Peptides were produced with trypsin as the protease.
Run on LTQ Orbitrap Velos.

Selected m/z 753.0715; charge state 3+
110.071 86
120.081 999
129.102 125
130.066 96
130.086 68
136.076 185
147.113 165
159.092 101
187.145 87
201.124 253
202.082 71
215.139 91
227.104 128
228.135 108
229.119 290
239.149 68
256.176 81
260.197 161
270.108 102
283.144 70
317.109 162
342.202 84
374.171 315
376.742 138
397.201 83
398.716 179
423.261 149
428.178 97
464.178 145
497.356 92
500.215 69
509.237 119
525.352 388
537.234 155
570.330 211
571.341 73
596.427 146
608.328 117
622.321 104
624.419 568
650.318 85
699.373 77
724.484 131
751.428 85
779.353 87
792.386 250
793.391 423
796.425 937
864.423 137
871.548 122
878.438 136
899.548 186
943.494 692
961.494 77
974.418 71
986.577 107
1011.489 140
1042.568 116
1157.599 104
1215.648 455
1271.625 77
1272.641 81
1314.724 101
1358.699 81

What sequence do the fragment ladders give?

The precursor's neutral mass is 2256.193 Da, given m/z 753.0715 and charge 3+.

y ions in order from the C-terminus, measured from water plus a proton (19.018):
y1 147.113: +128.095 = K
y2 260.197: +113.084 = L/I
y3 423.261: +163.064 = Y
y4 570.330: +147.069 = F
y5 699.373: +129.043 = E
y6 796.425: +97.052 = P
y7 943.494: +147.069 = F
y8 1042.568: +99.074 = V
y9 1157.599: +115.031 = D
y10 1271.625: +114.026 = N
From the last y ion to the intact peptide (MH+): 985.57 = an unresolved gap

Here is the b series, read from the N-terminus and starting from a proton (1.007):
b2 256.176: +255.169 = tentatively R + V, order unknown
b(n) 525.352: +269.176 = tentatively L/I + R, order unknown
b(n) 624.419: +99.067 = V
b(n) 899.548: +275.129 = tentatively F + Q, or K + M(+15.99), order unknown
b(n) 986.577: +87.029 = S
b(n) 1215.648: +229.071 = tentatively D + N, order unknown
b(n) 1314.724: +99.076 = V

What the steps support is <gap 255.169><gap 269.176>V<gap 275.129>SNDVFPEFYLK; they leave the rest open. Any L could be I.

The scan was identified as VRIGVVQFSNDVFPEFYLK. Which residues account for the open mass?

255.169 = VR (calculated 255.170)
269.176 = IGV (calculated 269.174)
275.129 = QF (calculated 275.127)
Peptide mass: 2256.194 Da (calculated).

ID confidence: secure, 99%
Interpreted peaks:
  147.113 y1
  260.197 y2
  423.261 y3
  570.330 y4
  699.373 y5
  796.425 y6
  398.716 y6²⁺
  943.494 y7
  1042.568 y8
  1157.599 y9
  1271.625 y10
  256.176 b2
  525.352 b5
  624.419 b6
  376.742 b7²⁺
  899.548 b8
  986.577 b9
  1215.648 b11
  608.328 b11²⁺
  1314.724 b12
  129.102 y1-H2O
  130.086 y1-NH3
  239.149 b2-NH3
  120.081 b2-NH3²⁺
  497.356 a5
  596.427 a6
  871.548 a8
  202.082 internal SN
  227.104 internal PE
  228.135 internal VQ
  317.109 internal SND
  374.171 internal FPE
  464.178 internal FSND
  537.234 internal PEFY
  650.318 internal PEFYL
  136.076 imm(Y)